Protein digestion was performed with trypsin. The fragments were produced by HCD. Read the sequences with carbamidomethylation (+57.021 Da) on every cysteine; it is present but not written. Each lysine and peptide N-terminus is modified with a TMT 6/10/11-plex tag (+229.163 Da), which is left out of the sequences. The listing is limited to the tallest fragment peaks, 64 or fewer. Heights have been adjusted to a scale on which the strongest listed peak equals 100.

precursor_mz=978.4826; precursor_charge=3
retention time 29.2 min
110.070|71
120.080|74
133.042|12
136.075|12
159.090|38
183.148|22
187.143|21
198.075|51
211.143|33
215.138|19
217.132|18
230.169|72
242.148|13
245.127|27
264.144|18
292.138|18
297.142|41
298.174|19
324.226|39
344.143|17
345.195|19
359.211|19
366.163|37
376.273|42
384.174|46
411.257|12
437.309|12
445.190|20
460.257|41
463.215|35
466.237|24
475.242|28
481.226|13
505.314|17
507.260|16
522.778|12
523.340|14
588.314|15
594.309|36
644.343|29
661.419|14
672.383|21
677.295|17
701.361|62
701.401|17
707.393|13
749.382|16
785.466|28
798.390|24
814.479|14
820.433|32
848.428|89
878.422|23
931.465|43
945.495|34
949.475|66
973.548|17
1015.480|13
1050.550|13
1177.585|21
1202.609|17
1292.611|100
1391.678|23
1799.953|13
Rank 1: NLNTLCWAIGSISGAMHEEDEK
Certainty: fairly high
Modifications: only the fixed ones; Calculated monoisotopic mass: 2932.4465 Da; Mass error: -7.0 ppm; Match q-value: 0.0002; Measured neutral mass: 2932.426 Da
Peak assignments:
* 110.07 = immonium H
* 133.04 = immonium C(cam)
* 159.09 = immonium W
* 230.17 = tag ion
* 376.27 = y1
* 505.31 = y2
* 672.38 = b4
* 749.38 = y4
* 785.47 = b5
* 878.42 = y5
* 945.50 = b6
* 1015.48 = y6
* 1202.61 = b8